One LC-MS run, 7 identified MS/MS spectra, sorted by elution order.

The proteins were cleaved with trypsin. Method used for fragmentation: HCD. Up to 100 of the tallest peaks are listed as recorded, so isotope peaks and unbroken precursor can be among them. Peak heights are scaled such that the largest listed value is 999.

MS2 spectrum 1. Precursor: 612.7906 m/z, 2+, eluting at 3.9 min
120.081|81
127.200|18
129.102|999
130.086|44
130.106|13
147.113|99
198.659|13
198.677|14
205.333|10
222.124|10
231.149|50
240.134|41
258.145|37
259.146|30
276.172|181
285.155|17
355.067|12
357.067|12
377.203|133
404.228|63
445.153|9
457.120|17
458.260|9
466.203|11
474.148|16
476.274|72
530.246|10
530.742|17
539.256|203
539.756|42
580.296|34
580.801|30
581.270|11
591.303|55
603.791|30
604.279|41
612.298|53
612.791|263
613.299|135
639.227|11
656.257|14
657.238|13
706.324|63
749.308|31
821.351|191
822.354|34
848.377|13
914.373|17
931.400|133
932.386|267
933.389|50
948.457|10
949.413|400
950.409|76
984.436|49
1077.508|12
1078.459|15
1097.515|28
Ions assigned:
120.081 immonium F
129.102 y1-H2O
130.086 y1-NH3
130.106 y1-H2O+i
147.113 y1
258.145 y2-H2O
276.172 b2
377.203 y3
404.228 b3
445.153 int. DDDV
458.260 y4-H2O
466.203 b8-H2O^2
474.148 int. QDDD
476.274 y4
530.246 y9-H2O^2
539.256 y9^2
539.756 y9^2+i
591.303 y5
603.791 parent-H2O^2
604.279 parent-NH3^2
612.791 parent^2
706.324 y6
749.308 b6
821.351 y7
822.354 y7+i
848.377 b7
932.386 b8-NH3
933.389 b8-NH3+i
949.413 b8
950.409 b8+i
1077.508 y9
1078.459 b9
Top hit: FKQDDDVTEK
How sure: 99%
Calculated monoisotopic mass: 1223.5670 Da; Matched intensity: 82%; Order not fixed by the main ion series: none

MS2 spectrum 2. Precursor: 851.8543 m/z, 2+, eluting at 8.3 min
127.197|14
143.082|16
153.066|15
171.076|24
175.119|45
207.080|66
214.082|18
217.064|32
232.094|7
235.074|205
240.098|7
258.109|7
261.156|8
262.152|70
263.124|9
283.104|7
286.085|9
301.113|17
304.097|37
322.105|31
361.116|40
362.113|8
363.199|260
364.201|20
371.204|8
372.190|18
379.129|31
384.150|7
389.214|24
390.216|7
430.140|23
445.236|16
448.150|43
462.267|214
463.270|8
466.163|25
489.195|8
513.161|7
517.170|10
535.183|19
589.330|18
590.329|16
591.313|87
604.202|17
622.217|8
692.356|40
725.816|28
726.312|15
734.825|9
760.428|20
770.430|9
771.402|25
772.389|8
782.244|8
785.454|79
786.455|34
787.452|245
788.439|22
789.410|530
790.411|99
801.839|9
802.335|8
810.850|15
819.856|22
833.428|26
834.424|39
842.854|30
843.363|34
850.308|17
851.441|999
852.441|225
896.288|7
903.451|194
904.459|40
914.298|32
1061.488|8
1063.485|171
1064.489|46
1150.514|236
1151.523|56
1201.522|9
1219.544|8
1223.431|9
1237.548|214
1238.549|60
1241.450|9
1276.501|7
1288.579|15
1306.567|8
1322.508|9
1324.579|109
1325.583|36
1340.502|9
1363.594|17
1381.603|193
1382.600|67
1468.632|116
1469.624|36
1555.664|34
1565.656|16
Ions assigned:
171.076 b2-CH4SO
175.119 y1
207.080 a2
214.082 int. SSG-H2O
217.064 b2-H2O
232.094 int. SSG
235.074 b2
258.109 b3-CH4SO
262.152 y2
304.097 b3-H2O
322.105 b3
361.116 b4-H2O
362.113 int. SC(cam)N
363.199 y3
364.201 y3+i
379.129 b4
445.236 y4-NH3
448.150 b5-H2O
462.267 y4
463.270 y4+i
466.163 b5
489.195 b6-CH4SO
535.183 b6-H2O
591.313 y5
622.217 b7-H2O
692.356 y6
725.816 y14-H2O^2
726.312 y14-H2O^2+i
734.825 y14^2
771.402 y7-H2O
772.389 y7-NH3
782.244 b8-H2O
789.410 y7
790.411 y7+i
819.856 parent-CH4SO^2
842.854 parent-H2O^2
843.363 parent-H2O^2+i
896.288 b9-H2O
903.451 y8
904.459 y8+i
914.298 b9
1063.485 y9
1064.489 y9+i
1150.514 y10
1151.523 y10+i
1219.544 y11-H2O
1223.431 b12-H2O
1237.548 y11
1238.549 y11+i
1241.450 b12
1306.567 y12-H2O
1322.508 b13-H2O
1324.579 y12
1325.583 y12+i
1340.502 b13
1363.594 y13-H2O
1381.603 y13
1382.600 y13+i
1468.632 y14
1469.624 y14+i
1555.664 y15
Top hit: M(ox)SSGSSSC(cam)NPTEVTSR
How sure: 99%
Calculated monoisotopic mass: 1701.6934 Da; Matched intensity: 65%; Order not fixed by the main ion series: none

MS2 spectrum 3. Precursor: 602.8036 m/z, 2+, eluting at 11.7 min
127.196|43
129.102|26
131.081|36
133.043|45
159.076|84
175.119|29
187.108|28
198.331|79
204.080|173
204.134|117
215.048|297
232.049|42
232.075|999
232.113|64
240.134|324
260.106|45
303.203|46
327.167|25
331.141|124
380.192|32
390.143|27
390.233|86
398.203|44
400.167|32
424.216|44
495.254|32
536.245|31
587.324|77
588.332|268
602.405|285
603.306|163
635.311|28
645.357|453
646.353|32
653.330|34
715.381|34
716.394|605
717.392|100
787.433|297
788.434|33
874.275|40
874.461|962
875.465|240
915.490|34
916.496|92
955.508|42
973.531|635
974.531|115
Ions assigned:
129.102 y1-H2O
131.081 int. SA-CO
133.043 immonium C(cam)
159.076 int. SA
187.108 y2-NH3
204.080 a2
204.134 y2
232.075 b2
232.113 int. C(cam)V-CO
260.106 int. C(cam)V
303.203 y3
327.167 int. AGPT
331.141 b3
390.233 y4
400.167 b4-H2O
588.332 y6
645.357 y7
716.394 y8
717.392 y8+i
787.433 y9
788.434 y9+i
874.461 y10
875.465 y10+i
955.508 y11-H2O
973.531 y11
974.531 y11+i
Top hit: AC(cam)VSAAGPTSVGK
How sure: 99%
Calculated monoisotopic mass: 1203.5918 Da; Matched intensity: 76%; Order not fixed by the main ion series: A1-C2, P8-T9, G12-K13

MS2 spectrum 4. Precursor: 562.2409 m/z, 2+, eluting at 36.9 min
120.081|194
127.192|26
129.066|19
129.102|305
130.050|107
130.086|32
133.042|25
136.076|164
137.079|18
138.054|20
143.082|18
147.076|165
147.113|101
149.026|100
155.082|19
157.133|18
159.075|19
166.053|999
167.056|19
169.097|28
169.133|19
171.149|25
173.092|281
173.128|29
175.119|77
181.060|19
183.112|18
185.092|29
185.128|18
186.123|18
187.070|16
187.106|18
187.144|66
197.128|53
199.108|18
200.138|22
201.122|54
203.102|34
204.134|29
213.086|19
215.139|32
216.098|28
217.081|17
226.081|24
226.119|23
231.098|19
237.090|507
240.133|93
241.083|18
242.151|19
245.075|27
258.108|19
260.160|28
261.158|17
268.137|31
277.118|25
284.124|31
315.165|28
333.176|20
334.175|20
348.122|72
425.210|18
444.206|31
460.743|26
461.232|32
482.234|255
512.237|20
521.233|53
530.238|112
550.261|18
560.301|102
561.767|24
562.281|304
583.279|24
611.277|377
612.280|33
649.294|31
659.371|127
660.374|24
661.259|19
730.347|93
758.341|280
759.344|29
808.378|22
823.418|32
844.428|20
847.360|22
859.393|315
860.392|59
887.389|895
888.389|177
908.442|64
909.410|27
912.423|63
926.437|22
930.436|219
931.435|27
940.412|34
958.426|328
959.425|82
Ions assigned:
120.081 immonium F
166.053 y1
167.056 y1+i
173.092 y2-CH4SO
217.081 int. DE-CO
237.090 y2
245.075 int. DE
268.137 b2
277.118 int. EF
348.122 y3-H2O
482.234 b4
530.238 parent-CH4SO^2
583.279 a5
611.277 b5
612.280 b5+i
730.347 a6
758.341 b6
759.344 b6+i
859.393 a7
860.392 a7+i
887.389 b7
888.389 b7+i
930.436 a8
931.435 a8+i
940.412 b8-H2O
958.426 b8
959.425 b8+i
Top hit: (pyro)-QRVDEFEAM(ox)
How sure: 99%
Calculated monoisotopic mass: 1122.4652 Da; Matched intensity: 63%; Order not fixed by the main ion series: Q1-R2, V3-D4

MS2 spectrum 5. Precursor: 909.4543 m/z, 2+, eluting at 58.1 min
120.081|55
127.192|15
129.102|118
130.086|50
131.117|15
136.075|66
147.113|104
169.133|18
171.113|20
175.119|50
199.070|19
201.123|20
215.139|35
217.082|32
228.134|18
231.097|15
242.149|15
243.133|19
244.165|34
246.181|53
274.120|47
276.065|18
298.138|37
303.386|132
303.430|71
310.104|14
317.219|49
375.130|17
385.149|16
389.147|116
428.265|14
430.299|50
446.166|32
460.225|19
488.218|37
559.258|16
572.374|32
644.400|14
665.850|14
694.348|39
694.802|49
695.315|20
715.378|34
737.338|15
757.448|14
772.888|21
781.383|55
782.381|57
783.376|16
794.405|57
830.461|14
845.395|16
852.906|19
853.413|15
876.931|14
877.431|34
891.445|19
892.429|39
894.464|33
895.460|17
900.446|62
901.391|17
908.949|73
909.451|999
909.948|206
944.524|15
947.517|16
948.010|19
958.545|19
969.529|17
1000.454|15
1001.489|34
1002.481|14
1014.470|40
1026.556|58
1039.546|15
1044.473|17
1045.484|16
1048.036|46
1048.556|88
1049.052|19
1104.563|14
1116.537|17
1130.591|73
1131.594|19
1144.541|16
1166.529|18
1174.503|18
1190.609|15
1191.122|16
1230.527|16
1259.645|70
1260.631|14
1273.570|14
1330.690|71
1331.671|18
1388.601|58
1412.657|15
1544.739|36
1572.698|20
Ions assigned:
129.102 y1-H2O
130.086 y1-NH3
147.113 y1
246.181 y2
274.120 b2
317.219 y3
375.130 int. C(cam)DV
389.147 b3
430.299 y4
446.166 int. C(cam)DVA
460.225 a4
488.218 b4
559.258 b5
644.400 y6
665.850 y13^2
694.802 b13^2
715.378 y14^2
772.888 y15^2
830.461 y8
852.906 y16^2
853.413 y16^2+i
900.446 parent-H2O^2
909.451 parent^2
909.948 parent^2+i
958.545 y9
1130.591 y11
1131.594 y11+i
1174.503 b11
1259.645 y12
1273.570 b12
1330.690 y13
1388.601 b13
1572.698 b15
Top hit: IC(cam)DVAEGDKADVDIAVK
How sure: 99%
Calculated monoisotopic mass: 1816.8877 Da; Matched intensity: 57%; Order not fixed by the main ion series: G7-D8, A10-D11

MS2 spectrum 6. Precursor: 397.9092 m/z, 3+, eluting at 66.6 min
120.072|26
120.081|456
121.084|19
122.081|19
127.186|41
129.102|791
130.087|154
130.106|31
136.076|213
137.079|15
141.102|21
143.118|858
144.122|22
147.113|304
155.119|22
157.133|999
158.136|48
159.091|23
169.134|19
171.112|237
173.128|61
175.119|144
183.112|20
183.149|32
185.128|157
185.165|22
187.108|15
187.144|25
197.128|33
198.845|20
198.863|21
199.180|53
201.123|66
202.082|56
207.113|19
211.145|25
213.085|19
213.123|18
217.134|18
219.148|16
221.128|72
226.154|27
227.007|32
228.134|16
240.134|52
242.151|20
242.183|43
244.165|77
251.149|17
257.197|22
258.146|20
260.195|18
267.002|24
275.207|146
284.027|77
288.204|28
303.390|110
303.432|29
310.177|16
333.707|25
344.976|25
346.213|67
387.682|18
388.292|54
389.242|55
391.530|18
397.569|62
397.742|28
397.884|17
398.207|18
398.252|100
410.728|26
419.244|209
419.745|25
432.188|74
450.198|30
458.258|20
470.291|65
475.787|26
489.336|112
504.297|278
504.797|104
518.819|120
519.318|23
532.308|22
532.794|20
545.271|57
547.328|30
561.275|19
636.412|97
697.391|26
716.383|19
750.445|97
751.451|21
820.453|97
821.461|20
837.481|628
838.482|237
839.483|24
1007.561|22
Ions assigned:
120.081 immonium F
121.084 immonium F+i
129.102 y1-H2O
130.087 y1-NH3
130.106 y1-H2O+i
143.118 int. IG-CO
144.122 int. IG-CO+i
147.113 y1
157.133 a2
158.136 a2+i
171.112 int. IG
173.128 int. IS-CO
183.112 int. IS-H2O
185.128 b2
201.123 int. IS
202.082 int. SN
240.134 int. GIS-H2O
242.151 b3
257.197 y2-H2O
258.146 int. GIS
275.207 y2
388.292 y3
410.728 y7-NH3^2
419.244 y7^2
419.745 y7^2+i
450.198 int. SNFT
475.787 y8^2
489.336 y4
504.297 y9^2
504.797 y9^2+i
636.412 y5
750.445 y6
751.451 y6+i
820.453 y7-NH3
821.461 y7-NH3+i
837.481 y7
838.482 y7+i
839.483 y7+2i
Top hit: AIGISNFTIKK
How sure: 99%
Calculated monoisotopic mass: 1190.7023 Da; Matched intensity: 73%; Order not fixed by the main ion series: A1-I2

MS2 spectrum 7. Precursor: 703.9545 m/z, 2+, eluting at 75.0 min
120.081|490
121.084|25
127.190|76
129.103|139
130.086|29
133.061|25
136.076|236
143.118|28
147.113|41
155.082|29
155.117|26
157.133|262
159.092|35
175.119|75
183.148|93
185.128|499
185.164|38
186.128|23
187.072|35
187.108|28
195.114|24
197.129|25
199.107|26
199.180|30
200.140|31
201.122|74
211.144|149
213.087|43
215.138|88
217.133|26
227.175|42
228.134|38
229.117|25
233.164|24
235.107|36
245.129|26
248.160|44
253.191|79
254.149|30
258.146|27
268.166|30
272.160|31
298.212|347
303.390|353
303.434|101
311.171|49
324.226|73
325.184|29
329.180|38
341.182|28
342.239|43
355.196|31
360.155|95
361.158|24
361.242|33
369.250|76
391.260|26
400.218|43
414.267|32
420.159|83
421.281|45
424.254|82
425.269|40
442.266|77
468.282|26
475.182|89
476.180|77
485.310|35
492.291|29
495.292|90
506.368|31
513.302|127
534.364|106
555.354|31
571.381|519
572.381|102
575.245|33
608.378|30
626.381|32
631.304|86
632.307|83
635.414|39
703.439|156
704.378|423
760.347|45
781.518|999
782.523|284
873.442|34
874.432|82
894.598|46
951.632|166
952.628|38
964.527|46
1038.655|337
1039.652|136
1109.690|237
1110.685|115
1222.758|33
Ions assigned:
129.103 y1-H2O
130.086 y1-NH3
147.113 y1
157.133 a2
183.148 int. IP-CO
185.128 b2
197.129 int. LT-H2O
199.180 int. LL-CO
211.144 int. IP
215.138 int. LT
227.175 int. LL
248.160 y2
254.149 int. LAS-H2O
258.146 int. SGI
268.166 int. GIP
272.160 int. LAS
298.212 b3
324.226 int. IPL
329.180 int. LASG
355.196 int. SGIP
361.242 y3
369.250 b4
391.260 y7^2
421.281 int. IPLP
485.310 a6
495.292 b6-H2O
513.302 b6
534.364 int. PLPLL
555.354 y11^2
571.381 y5
572.381 y5+i
608.378 b7-H2O
626.381 b7
635.414 int. PLPLLT
781.518 y7
782.523 y7+i
894.598 y8
951.632 y9
952.628 y9+i
1038.655 y10
1039.652 y10+i
1109.690 y11
1110.685 y11+i
Top hit: ALLASGIPLPLLTK
How sure: 99%
Calculated monoisotopic mass: 1405.8908 Da; Matched intensity: 59%; Order not fixed by the main ion series: A1-L2, P8-L9, P10-L11